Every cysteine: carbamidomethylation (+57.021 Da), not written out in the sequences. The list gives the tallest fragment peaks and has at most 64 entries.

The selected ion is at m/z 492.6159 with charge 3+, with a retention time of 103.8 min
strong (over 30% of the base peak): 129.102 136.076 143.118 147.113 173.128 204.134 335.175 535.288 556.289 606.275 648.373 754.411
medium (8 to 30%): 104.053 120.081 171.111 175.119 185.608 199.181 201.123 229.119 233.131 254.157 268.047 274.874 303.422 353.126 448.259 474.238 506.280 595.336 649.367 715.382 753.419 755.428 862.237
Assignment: IKMPTSGLLSLMGK
Est. probability: 99%
Molecular formula: C65H118N16O18S2
Cleavages seen: 7 of 13
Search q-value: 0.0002
Protein match: CAP domain-containing protein (BATR1942_05255, A0ABN3Z8U8)
Location: 50-63
Residues the ladder does not order: I1-G7
Peak assignments:
- y1-18, 129.10
- y5, 535.29
- y6, 648.37
- y3, 335.18
- y1, 147.11
- y2, 204.13
- y4, 448.26
- b10-17(2+), 506.28
- immonium M, 104.05
- b7, 715.38

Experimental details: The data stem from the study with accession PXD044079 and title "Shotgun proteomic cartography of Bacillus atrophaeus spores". Material from Bacillus atrophaeus ATCC 9372 was analysed. Sample conditions: strain: ATCC 9372; material: spores; extract: SDS-PAGE single band, trypsin digest. The protein sample was treated with trypsin for digestion. The instrument was Q Exactive HF.